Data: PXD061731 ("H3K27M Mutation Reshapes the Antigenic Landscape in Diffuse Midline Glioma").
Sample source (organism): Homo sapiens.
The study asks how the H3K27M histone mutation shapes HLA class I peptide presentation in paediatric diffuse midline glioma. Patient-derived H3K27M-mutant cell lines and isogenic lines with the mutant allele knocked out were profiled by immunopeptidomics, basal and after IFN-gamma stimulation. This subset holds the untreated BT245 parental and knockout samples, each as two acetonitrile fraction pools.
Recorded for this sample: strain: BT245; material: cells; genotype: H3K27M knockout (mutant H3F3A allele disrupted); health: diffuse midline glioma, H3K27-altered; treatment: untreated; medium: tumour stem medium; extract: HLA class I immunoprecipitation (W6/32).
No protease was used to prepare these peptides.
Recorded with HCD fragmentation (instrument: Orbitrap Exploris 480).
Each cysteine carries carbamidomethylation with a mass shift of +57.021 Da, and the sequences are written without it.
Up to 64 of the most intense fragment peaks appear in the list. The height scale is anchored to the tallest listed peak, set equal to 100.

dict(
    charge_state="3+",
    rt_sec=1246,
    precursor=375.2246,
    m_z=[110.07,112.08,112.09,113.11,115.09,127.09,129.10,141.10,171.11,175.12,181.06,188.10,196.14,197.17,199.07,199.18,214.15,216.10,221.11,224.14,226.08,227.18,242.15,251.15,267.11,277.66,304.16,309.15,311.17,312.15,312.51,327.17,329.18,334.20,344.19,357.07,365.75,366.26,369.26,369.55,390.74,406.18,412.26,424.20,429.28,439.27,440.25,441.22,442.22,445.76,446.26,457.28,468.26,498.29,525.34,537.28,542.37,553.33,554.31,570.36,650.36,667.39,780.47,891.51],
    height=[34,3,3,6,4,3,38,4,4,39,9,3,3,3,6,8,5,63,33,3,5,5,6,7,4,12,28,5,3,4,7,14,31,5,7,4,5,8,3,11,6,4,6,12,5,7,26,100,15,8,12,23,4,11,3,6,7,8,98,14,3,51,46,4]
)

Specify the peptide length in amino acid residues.
The peptide has 9 residues.

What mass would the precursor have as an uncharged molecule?
Subtract 1.00728 from the m/z and multiply the result by 3: 1122.652 Da.

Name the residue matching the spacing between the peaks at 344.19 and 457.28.
Peak-to-peak difference 113.09; matches leucine or isoleucine (L/I), residue mass 113.08.

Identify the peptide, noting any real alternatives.
KSQLIIHER, near certain

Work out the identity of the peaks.
* 175.12 = y(1) +R
* 304.16 = y(2) +E
* 441.22 = y(3) +H
* 221.11 = y(3)²⁺
* 554.31 = y(4) +I
* 277.66 = y(4)²⁺
* 667.39 = y(5) +I
* 334.20 = y(5)²⁺
* 780.47 = y(6) +L
* 390.74 = y(6)²⁺
* 498.29 = y(8)²⁺ +SQ
* 344.19 = b(3) +KSQ
* 457.28 = b(4) +L
* 570.36 = b(5) +I
* 424.20 = y(3)-NH3
* 537.28 = y(4)-NH3
* 650.36 = y(5)-NH3
* 891.51 = y(7)-NH3
* 445.76 = y(7)-H2O²⁺
* 446.26 = y(7)-NH3²⁺
* 327.17 = b(3)-NH3
* 439.27 = b(4)-H2O
* 440.25 = b(4)-NH3
* 553.33 = b(5)-NH3
* 429.28 = a(4)
* 542.37 = a(5)
* 369.55 = parent-NH3³⁺
* 188.10 = internal-SQ-CO
* 199.18 = internal-LI-CO
* 214.15 = internal-QL-CO
* 216.10 = internal-SQ
* 227.18 = internal-LI
* 242.15 = internal-QL
* 251.15 = internal-IH
* 267.11 = internal-HE
* 311.17 = internal-SQL-H2O
* 329.18 = internal-SQL
* 110.07 = H immonium
* 112.09 = R-NH3 immonium

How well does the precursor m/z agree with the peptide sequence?
+0.9 ppm, based on a calculated m/z of 375.2243.

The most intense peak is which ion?
That's y(3) at m/z 441.22, in other words the last 3 residues (HER), charge 1+.

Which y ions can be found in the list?
y1, y2, y3, y4, y5, y6 and y8.